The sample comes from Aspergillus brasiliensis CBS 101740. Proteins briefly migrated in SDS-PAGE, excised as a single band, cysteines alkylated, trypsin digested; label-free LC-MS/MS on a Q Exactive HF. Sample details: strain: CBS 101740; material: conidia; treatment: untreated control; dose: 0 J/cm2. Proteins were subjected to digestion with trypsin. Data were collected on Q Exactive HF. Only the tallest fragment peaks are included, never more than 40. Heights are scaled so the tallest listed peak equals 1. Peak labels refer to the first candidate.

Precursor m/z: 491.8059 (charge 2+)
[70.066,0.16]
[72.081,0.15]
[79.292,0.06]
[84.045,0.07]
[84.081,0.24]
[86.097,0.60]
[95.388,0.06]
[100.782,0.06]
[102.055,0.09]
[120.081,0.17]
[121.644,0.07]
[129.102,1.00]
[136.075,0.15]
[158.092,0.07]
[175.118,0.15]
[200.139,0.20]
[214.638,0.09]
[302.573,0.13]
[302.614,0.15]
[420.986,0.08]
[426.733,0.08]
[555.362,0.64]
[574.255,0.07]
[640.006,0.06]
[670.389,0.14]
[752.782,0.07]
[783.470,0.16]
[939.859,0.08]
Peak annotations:
- 175.118: y1
- 555.362: y5
- 670.389: y6
- 783.470: y7
- 200.139: b2
- 158.092: y1-NH3
- 70.066: immonium P
- 84.081: immonium K-NH3
- 86.097: immonium L/I
Shortlist: {"AKIDPLGIR": 0.99}
Modified residues: none | Molecular formula: C44H79N13O12 | Calculated mass: 981.5971 Da | Precursor mass error: +0.1 ppm | Intensity explained: 47% | Backbone bonds with an ion: 4 of 8 | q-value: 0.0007 | Protein's organism: Aspergillus brasiliensis | Residues whose order the peaks leave open: A1-K2, P5-I8